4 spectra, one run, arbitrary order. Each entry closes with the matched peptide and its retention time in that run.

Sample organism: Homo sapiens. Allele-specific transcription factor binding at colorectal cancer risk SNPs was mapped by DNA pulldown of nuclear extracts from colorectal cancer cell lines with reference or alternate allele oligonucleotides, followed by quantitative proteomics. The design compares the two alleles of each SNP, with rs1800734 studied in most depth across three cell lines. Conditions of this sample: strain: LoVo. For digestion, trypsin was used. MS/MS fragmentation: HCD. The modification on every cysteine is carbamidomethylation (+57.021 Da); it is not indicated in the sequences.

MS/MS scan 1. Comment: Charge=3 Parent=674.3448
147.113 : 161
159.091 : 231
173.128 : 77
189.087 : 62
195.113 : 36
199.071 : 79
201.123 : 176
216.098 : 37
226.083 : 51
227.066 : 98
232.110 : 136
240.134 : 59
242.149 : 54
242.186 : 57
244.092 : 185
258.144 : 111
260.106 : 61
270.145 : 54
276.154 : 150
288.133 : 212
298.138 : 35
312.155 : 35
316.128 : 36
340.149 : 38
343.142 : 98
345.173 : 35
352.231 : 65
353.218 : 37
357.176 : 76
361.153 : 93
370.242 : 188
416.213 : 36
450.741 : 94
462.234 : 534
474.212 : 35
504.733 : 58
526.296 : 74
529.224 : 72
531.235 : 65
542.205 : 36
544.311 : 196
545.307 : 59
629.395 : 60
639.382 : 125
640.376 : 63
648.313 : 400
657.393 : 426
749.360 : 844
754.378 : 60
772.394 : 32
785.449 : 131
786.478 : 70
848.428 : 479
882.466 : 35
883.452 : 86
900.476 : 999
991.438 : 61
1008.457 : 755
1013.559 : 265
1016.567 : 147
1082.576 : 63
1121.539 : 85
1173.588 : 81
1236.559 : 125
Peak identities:
147.113	y_1
276.154	y_2
462.234	y_3
648.313	y_4
749.360	y_5
848.428	y_6
1008.457	y_7
504.733	y_7^2+
1121.539	y_8
1236.559	y_9
242.186	b_2
370.242	b_3
544.311	b_5
657.393	b_6
785.449	b_7
900.476	b_8
450.741	b_8^2+
1013.559	b_9
1173.588	b_10
258.144	y_2-H2O
991.438	y_7-NH3
352.231	b_3-H2O
353.218	b_3-NH3
526.296	b_5-H2O
639.382	b_6-H2O
882.466	b_8-H2O
883.452	b_8-NH3
629.395	a_6
173.128	internal-SI-CO
201.123	internal-SI
216.098	internal-QS
232.110	internal-CV-CO
242.149	internal-LQ
244.092	internal-QD
260.106	internal-CV
288.133	internal-TW
316.128	internal-WE
343.142	internal-CVT-H2O
357.176	internal-IQD
361.153	internal-CVT
416.213	internal-LQSS
474.212	internal-TWW
159.091	immonium W
Plausible peptides:
  KLQSSIQDLCVTWWEK, probability 0.99
Elution time: 132.0 minutes

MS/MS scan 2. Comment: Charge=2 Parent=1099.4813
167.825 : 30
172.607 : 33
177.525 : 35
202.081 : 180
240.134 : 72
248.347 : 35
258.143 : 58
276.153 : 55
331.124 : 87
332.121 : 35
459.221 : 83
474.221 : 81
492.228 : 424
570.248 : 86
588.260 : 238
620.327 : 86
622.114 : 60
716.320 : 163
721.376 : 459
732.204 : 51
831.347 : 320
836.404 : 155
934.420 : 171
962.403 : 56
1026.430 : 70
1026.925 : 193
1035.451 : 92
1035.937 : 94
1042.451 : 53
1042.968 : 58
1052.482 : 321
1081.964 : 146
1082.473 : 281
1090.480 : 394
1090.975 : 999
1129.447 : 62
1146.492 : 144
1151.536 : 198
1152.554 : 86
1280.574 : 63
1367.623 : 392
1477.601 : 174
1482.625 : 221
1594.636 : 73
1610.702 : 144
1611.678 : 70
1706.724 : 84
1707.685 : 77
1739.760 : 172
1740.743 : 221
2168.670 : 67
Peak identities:
276.153	y_2
492.228	y_4
620.327	y_5
721.376	y_6
836.404	y_7
1052.482	y_9
1151.536	y_10
1280.574	y_11
1367.623	y_12
1482.625	y_13
1610.702	y_14
1739.760	y_15
934.420	y_16^2+
1042.451	y_18^2+
202.081	b_2
331.124	b_3
459.221	b_4
588.260	b_5
716.320	b_6
831.347	b_7
1146.492	b_10
1477.601	b_13
1706.724	b_15
1026.430	b_18^2+
258.143	y_2-H2O
474.221	y_4-H2O
1035.451	y_9-NH3
570.248	b_5-H2O
1129.447	b_10-NH3
1090.480	precursor-H2O^2+
1090.975	precursor-NH3^2+
Plausible peptides:
  NSEKEQDSEVSEDTKSEEK, probability 0.99
Elution time: 10.1 minutes

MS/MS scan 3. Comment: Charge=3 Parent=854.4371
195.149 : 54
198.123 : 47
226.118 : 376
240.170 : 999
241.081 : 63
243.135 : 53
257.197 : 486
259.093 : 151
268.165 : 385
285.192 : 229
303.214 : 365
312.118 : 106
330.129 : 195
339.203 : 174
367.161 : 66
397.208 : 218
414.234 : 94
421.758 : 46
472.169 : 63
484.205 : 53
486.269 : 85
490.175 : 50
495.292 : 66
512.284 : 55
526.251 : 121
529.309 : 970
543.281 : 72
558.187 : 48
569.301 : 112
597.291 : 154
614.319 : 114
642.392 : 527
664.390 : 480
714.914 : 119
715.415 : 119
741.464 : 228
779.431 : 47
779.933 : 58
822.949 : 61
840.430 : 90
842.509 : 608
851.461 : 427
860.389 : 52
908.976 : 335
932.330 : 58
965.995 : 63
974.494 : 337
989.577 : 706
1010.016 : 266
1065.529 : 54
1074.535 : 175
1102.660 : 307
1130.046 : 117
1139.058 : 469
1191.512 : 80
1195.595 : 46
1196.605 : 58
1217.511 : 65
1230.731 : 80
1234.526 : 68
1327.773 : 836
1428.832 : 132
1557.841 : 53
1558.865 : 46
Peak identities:
303.214	y_2
529.309	y_4
642.392	y_5
741.464	y_6
842.509	y_7
421.758	y_7^2+
989.577	y_8
495.292	y_8^2+
1102.660	y_9
1230.731	y_10
1327.773	y_11
664.390	y_11^2+
1428.832	y_12
714.914	y_12^2+
779.431	y_13^2+
822.949	y_14^2+
851.461	y_15^2+
908.976	y_16^2+
974.494	y_17^2+
1010.016	y_18^2+
1074.535	y_19^2+
1139.058	y_20^2+
1195.595	y_21^2+
285.192	b_2
414.234	b_3
543.281	b_4
614.319	b_5
860.389	b_7
1234.526	b_11
1065.529	b_19^2+
1130.046	b_20^2+
512.284	y_4-NH3
268.165	b_2-NH3
397.208	b_3-NH3
526.251	b_4-NH3
597.291	b_5-NH3
257.197	a_2
198.123	internal-PQ-CO
226.118	internal-PQ
241.081	internal-EE-H2O
243.135	internal-IE
259.093	internal-EE
312.118	internal-EEA-H2O
330.129	internal-EEA
339.203	internal-PQL
486.269	internal-PQLF
715.415	y_12^2+ 13C
779.933	y_13^2+ 13C
Plausible peptides:
  [Carbamyl]-KIEEAMDGSETPQLFTVLPEKR, probability 0.99
Elution time: 128.3 minutes

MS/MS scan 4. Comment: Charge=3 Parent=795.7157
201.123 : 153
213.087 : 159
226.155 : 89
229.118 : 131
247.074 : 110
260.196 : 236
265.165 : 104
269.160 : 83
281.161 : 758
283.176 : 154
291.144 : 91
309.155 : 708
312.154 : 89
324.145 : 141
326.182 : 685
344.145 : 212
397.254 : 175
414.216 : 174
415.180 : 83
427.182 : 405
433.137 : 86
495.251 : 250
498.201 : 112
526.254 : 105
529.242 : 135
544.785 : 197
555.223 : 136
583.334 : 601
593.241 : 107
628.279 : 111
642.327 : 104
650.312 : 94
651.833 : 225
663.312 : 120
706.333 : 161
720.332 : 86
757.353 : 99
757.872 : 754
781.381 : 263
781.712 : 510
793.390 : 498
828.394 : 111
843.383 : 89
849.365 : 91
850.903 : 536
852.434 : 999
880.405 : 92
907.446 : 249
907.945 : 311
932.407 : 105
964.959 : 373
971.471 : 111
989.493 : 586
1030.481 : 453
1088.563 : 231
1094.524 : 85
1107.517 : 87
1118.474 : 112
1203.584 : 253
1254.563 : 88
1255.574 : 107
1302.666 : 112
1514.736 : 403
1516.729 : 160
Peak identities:
260.196	y_2
397.254	y_3
583.334	y_4
852.434	y_7
989.493	y_8
495.251	y_8^2+
1088.563	y_9
544.785	y_9^2+
1203.584	y_10
1302.666	y_11
651.833	y_11^2+
1514.736	y_13
757.872	y_13^2+
793.390	y_14^2+
850.903	y_15^2+
907.446	y_16^2+
964.959	y_17^2+
1030.481	y_18^2+
1094.524	y_19^2+
326.182	b_3
229.118	b_4^2+
309.155	b_3-NH3
555.223	b_5-NH3
213.087	internal-PD
226.155	internal-PK
247.074	internal-MD
312.154	internal-PDV
324.145	internal-WH
344.145	internal-DID
415.180	internal-DIDA
427.182	internal-PDVD
663.312	internal-PDVDVH
907.945	y_16^2+ 13C
Plausible peptides:
  [Carbamyl]-GPKMDIDAPDVDVHGPDWHLK, probability 0.98
Elution time: 107.6 minutes